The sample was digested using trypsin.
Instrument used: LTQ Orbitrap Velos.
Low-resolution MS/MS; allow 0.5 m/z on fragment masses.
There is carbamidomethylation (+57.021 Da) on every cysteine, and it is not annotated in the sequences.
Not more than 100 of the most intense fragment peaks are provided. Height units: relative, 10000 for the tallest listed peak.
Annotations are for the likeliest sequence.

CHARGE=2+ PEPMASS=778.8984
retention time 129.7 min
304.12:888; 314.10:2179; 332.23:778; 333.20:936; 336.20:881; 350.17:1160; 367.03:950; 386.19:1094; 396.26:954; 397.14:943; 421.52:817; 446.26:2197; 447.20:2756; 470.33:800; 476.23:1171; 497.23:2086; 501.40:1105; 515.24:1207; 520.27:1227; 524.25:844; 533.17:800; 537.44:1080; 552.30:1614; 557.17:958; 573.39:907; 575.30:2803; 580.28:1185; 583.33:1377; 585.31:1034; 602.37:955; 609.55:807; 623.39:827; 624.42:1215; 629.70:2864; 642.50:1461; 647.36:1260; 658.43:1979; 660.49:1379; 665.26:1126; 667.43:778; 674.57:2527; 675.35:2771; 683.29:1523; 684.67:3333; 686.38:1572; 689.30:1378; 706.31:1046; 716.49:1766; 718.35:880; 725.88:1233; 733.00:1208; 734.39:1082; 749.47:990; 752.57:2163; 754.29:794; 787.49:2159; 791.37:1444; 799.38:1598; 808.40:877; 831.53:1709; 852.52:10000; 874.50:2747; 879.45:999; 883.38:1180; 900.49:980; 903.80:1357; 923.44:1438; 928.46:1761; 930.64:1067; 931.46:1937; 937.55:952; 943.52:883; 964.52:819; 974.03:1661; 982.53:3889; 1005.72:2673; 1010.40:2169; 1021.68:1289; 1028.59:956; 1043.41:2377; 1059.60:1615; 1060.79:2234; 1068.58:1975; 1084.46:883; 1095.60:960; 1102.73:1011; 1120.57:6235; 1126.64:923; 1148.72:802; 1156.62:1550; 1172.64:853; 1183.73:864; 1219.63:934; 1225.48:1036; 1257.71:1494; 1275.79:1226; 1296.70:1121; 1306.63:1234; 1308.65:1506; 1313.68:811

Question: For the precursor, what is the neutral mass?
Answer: First m/z − 1.00728, then × 2: 1555.782 Da.

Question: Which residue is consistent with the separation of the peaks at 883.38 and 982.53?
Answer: The residue mass of valine (V) is 99.07, which matches the gap of 99.15.

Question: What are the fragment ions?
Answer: 446.26: y4, 575.30: y5, 787.49: y7, 874.50: y8, 1120.57: y10, 1257.71: y11, 552.30: b5, 683.29: b6, 883.38: b8, 982.53: b9, 665.26: b6-H2O, 964.52: b9-H2O, 524.25: a5

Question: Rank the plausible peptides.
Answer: ADIHDMSLVEASLR
Confidence: high

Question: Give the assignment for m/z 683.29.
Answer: The peak at m/z 683.29 comes from b6, that is, the first 6 residues (ADIHDM), charge 1+.

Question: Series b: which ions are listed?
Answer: b5, b6, b8 and b9.